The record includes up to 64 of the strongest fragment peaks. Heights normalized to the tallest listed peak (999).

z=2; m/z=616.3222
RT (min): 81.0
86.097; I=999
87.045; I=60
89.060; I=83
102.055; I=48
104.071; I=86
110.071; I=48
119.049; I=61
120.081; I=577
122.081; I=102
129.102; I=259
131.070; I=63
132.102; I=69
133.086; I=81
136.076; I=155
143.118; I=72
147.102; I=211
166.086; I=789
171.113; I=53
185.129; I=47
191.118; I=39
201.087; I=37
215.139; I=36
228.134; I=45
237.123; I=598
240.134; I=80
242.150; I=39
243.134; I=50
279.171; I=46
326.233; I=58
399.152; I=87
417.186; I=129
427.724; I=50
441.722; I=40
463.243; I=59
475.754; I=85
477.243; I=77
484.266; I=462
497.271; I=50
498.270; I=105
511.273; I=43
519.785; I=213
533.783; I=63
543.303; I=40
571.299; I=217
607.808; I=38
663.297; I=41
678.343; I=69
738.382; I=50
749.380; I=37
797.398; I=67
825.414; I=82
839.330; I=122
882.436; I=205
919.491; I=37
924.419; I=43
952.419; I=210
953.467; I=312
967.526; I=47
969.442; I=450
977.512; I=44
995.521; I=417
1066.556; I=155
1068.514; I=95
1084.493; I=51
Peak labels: 166.09 -> y1, 237.12 -> y2, 678.34 -> b5, 825.41 -> b6, 882.44 -> b7, 441.72 -> b7^2, 995.52 -> b8, 1066.56 -> b9, 533.78 -> b9^2, 240.13 -> b2-18, 497.27 -> b4-18, 977.51 -> b8-18, 967.53 -> a8, 607.81 -> p-17^2, 143.12 -> GI-28 internal, 171.11 -> GI internal, 185.13 -> IA internal, 242.15 -> GIA internal, 86.10 -> immonium L/I, 102.06 -> immonium E, 120.08 -> immonium F, 136.08 -> immonium Y
Best hit: KEKEYFGIAF
Confidence: confident
Formula: C60H86N12O16 | Theoretical neutral mass: 1230.6285 Da | Cleavages seen: 5 of 9 | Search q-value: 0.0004 | From protein: FERM domain-containing protein 4A (FRMD4A, Q9P2Q2) | Protein positions: 56-65

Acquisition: Organism of origin: Homo sapiens. Recorded for this sample: strain: HMy2.C1R transfected with HLA-B*40:02; material: B lymphoblastoid cells; extract: HLA class I-bound peptides (W6/32 immunoaffinity, acid elution). The peptides under study were measured in the absence of a protease digestion step. MS/MS on Q Exactive, fragmentation by HCD.